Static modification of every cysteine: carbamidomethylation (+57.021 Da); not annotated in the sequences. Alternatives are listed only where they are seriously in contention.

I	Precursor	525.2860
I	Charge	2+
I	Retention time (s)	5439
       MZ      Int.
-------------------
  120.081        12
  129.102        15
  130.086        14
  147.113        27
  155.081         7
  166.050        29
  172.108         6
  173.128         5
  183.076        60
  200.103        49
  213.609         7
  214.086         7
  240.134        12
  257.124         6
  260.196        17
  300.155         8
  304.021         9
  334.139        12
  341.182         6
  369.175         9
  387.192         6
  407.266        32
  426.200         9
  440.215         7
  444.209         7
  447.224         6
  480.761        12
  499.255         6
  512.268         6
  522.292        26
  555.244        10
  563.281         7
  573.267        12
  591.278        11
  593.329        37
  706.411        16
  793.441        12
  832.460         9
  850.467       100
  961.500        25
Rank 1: AQGSLADFLK
Confidence: 99%
Modifications: none
Theoretical neutral mass: 1048.5553 Da
Share of listed intensity explained: 76%
Bond coverage: 8 of 9
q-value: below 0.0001
Neutral mass: 1048.557 Da
Peak labels: y1 147.113, y2 260.196, y3 407.266, y4 522.292, y5 593.329, y6 706.411, y7 793.441, y8 850.467, b2 200.103, b3 257.124, y1-H2O 129.102, y1-NH3 130.086, y8-H2O 832.460, y9-NH3 961.500, y9-H2O 2+ 480.761, b2-NH3 183.076, b5-NH3 440.215, a2 172.108, LAD internal 300.155, ADF internal 334.139, LADF internal 447.224, Imm-F 120.081

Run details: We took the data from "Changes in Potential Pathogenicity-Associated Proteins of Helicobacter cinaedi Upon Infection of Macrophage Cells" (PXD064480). The sample originates from Helicobacter cinaedi CCUG 18818 = ATCC BAA-847. Sample conditions: strain: ATCC BAA-847. The enzyme used for digestion was trypsin. The instrument in this experiment was Q Exactive HF.